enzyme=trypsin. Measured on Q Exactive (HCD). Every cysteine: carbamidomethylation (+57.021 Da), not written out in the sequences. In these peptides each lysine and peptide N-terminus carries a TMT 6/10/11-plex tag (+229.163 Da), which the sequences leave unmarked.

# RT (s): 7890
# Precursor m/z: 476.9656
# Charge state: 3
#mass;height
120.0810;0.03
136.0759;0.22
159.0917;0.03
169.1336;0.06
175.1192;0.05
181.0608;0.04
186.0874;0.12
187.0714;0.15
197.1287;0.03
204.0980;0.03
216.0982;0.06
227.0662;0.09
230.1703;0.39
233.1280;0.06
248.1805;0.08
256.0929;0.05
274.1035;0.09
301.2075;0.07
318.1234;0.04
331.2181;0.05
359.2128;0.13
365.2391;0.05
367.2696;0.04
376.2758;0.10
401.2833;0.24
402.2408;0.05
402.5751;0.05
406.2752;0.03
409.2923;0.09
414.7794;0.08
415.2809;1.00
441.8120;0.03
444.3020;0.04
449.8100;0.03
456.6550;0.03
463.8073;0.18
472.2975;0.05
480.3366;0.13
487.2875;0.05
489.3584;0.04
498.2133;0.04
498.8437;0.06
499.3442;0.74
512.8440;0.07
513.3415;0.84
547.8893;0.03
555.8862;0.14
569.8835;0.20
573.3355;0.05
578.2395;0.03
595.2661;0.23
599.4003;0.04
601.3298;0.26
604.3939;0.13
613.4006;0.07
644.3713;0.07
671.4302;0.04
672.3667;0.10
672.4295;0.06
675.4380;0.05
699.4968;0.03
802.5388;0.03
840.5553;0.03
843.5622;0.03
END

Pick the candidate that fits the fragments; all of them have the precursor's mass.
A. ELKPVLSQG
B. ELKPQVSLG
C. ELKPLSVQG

Result: A, ELKPVLSQG. Ion types: b and y; matched: 8 for A, 4 for B and 6 for C.

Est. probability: 99%
Marked peaks:
186.0874 → y2-H2O
187.0714 → y2-NH3
204.0980 → y2
230.1703 → cleaved tag
274.1035 → y3-NH3
331.2181 → a1
359.2128 → b1
406.2752 → b3-H2O(2+)
415.2809 → b3(2+)
444.3020 → a2
463.8073 → b4(2+)
472.2975 → b2
513.3415 → b5(2+)
569.8835 → b6(2+)
604.3939 → b7-H2O(2+)
613.4006 → b7(2+)